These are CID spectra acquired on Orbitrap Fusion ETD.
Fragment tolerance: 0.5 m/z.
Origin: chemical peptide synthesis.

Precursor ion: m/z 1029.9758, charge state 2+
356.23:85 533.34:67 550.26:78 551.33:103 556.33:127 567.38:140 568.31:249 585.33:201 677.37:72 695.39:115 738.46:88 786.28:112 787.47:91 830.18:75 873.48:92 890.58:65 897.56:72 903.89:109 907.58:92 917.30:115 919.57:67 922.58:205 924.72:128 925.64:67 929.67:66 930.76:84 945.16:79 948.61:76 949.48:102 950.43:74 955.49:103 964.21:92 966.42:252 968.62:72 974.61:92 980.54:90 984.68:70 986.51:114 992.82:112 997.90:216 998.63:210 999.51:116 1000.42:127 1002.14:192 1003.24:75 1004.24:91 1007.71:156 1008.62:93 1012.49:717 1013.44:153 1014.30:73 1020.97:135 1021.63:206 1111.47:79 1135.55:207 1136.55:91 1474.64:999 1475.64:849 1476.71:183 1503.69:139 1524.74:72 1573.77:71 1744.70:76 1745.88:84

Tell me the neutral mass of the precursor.
M = (m/z − 1.00728) × 2 = 2057.937 Da.

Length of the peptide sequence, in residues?
Length: 18 residues.

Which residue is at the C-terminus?
G = glycine.

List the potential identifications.
NTVGNVPLEWYDDFPHVG (prob. 0.90)

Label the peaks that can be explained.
{"y5": 556.33, "b6-H2O": 567.38, "b6-NH3": 568.31, "b6": 585.33, "y7": 786.28, "b9-NH3": 907.58, "y16^2": 922.58, "y8": 949.48, "y8 M+1": 950.43, "y17-H2O^2": 964.21, "parent-H2O^2": 1020.97, "y9": 1135.55, "y9 M+1": 1136.55, "y12": 1474.64, "y12 M+1": 1475.64, "b13": 1503.69, "y13": 1573.77, "y15": 1744.70, "y15 M+1": 1745.88}

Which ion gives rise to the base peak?
The signal at m/z 1474.64 corresponds to y12, namely the last 12 residues (PLEWYDDFPHVG), charge 1+.